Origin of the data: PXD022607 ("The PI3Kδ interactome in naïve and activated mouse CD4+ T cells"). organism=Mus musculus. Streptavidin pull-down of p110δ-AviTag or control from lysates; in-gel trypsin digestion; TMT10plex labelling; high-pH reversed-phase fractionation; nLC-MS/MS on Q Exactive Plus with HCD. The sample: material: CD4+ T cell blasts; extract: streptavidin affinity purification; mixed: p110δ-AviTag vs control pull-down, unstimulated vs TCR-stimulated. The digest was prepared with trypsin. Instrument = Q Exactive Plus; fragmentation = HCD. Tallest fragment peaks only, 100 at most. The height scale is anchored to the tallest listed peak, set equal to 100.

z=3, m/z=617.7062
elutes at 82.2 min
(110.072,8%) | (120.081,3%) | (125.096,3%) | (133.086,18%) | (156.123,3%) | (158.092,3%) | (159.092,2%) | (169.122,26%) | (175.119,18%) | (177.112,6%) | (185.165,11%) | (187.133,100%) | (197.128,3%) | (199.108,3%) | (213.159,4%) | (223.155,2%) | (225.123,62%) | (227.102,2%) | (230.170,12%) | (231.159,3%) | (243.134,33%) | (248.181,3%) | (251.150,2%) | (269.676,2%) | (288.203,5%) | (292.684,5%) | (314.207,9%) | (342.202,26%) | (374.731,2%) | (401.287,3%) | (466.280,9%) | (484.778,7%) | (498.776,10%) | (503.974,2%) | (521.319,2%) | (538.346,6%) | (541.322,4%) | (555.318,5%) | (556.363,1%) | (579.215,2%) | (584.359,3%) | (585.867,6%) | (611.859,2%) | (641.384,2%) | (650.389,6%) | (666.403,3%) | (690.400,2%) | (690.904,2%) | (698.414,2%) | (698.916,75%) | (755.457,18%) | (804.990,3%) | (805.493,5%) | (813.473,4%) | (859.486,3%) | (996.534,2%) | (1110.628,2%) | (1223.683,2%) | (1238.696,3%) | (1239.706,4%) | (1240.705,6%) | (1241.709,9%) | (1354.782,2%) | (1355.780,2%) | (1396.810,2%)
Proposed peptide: (ac)-SLVIPEK(tmt)FQHILR, 99%
PTMs: acetylation on the N-terminus and a TMT 6/10/11-plex tag on K7
Matched intensity: 58%
Bond coverage: 11 of 12
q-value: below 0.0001
Measured neutral mass: 1850.097 Da
Order not fixed by the main ion series: S1-L2
Peaks accounted for: 110.072 (immonium H); 120.081 (immonium F); 158.092 (y1-NH3); 175.119 (y1); 185.165 (int LV-CO); 199.108 (int PE-CO); 213.159 (int LV); 223.155 (int HI-CO); 225.123 (b2-H2O); 227.102 (int PE); 230.170 (whole tag); 243.134 (b2); 251.150 (int HI); 269.676 (y4++); 288.203 (y2); 314.207 (a3); 342.202 (b3); 401.287 (y3); 503.974 (y10+++); 521.319 (y4-NH3); 538.346 (y4); 584.359 (int PEK(tmt)); 585.867 (y7++); 641.384 (y8-H2O++); 650.389 (y8++); 666.403 (y5); 690.400 (y9-NH3++); 690.904 (y9-NH3++ isotope); 698.916 (y9++); 755.457 (y10++); 804.990 (y11++); 805.493 (y11++ isotope); 813.473 (y6); 859.486 (int PEK(tmt)FQ)